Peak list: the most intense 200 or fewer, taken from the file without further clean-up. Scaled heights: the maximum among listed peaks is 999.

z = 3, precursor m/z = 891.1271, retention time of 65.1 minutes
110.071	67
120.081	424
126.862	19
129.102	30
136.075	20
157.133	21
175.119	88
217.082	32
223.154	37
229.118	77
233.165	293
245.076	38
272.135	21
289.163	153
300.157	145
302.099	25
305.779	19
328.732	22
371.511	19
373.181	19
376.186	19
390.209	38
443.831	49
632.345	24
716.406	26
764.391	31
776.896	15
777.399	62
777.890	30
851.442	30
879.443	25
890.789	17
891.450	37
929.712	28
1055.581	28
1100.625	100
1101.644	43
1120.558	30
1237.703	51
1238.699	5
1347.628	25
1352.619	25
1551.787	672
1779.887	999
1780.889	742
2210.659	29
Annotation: 120.081: immonium F; 233.165: a2; 289.163: y2; 300.157: int GEL; 175.119: y1; 110.071: immonium H; 1237.703: y11; 716.406: y6; 302.099: int DEG; 272.135: y2-NH3; 376.186: b3; 1238.699: y11 M+1
Assignment: FIDEGELTSEEIAHGLTLAIKDNR
Posterior probability: 90%
Close rivals: none close
Chemical formula: C116H187N31O41
Monoisotopic mass: 2670.3501 Da
Precursor mass error: +3.5 ppm
Bonds covered: 5 of 23
Precursor neutral mass: 2670.359 Da

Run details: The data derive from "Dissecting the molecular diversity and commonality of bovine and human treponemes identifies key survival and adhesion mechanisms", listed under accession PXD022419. Sample conditions: material: cell pellet. The protease here was trypsin. Instrument used: Q Exactive.